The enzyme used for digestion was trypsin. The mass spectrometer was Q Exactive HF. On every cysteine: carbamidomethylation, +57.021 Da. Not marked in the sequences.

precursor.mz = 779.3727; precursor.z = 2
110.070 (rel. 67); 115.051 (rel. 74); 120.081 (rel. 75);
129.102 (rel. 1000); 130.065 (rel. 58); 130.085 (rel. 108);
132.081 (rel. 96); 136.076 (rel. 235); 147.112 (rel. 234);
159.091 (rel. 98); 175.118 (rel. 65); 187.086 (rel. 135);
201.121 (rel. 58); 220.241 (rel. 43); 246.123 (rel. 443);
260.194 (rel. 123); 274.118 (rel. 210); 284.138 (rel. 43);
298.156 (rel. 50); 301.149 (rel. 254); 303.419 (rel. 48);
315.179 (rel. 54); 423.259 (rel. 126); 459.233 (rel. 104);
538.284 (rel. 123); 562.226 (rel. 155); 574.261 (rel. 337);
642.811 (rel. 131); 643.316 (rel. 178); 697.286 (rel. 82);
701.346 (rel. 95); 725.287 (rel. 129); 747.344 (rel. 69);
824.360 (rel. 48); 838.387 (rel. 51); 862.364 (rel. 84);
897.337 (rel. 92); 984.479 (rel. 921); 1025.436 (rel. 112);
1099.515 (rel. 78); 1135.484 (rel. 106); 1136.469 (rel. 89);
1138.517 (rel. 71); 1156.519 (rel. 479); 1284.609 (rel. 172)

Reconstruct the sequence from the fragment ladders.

The precursor, m/z 779.3727 with charge state 2+, has neutral mass 1556.731 Da.

y ions read from the C-terminal end; the starting point is water plus a proton (19.018):
y1 147.112: +128.094 = K
y2 260.194: +113.082 = L/I
y3 423.259: +163.065 = Y
y4 538.284: +115.025 = D
y5 701.346: +163.062 = Y
y7 984.479: +283.133 = a gap that fits P + W (order open)
y8 1099.515: +115.036 = D
y9 1156.519: +57.004 = G
y10 1284.609: +128.090 = K
Whole peptide (MH+) minus the last y ion: 273.13 = a gap that fits C(+57.02) + L/I, or S + W (order open)

b series from the N-terminal end, starting value H+ (1.007):
b2 274.118: +273.111 = a gap that fits C(+57.02) + L/I, or S + W (order open)
b4 459.233: +185.115 = a gap that fits G + K (order open)
b5 574.261: +115.028 = D
b 1135.484: +561.223 = an open gap
From the last b ion up to MH+ less water: 404.24 = an open gap

The steps fix [gap 273.111]KGD[gap 283.133]YDYLK, where a mass stands for residues that they leave open. I and L are not distinguished.

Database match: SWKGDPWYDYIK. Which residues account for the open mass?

273.111: SW, 273.111 by calculation
283.133: PW, 283.132 by calculation
The peptide's calculated mass is 1556.730 Da.

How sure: 0.99
Peak labels: 129.102 y1-H2O; 984.479 y7; 1156.519 y9; 246.123 a2; 574.261 b5; 301.149 internal KGD; 136.076 imm(Y); 147.112 y1; 274.118 b2; 643.316 y10(2+)+i; 1284.609 y10; 562.226 internal DPWY; 642.811 y10(2+); 725.287 internal PWYDY; 423.259 y3; 260.194 y2; 538.284 y4; 130.085 y1-NH3; 1135.484 b9; 459.233 b4; 159.091 imm(W); 701.346 y5; 1099.515 y8; 1138.517 y9-H2O; 315.179 internal WK; 284.138 internal PW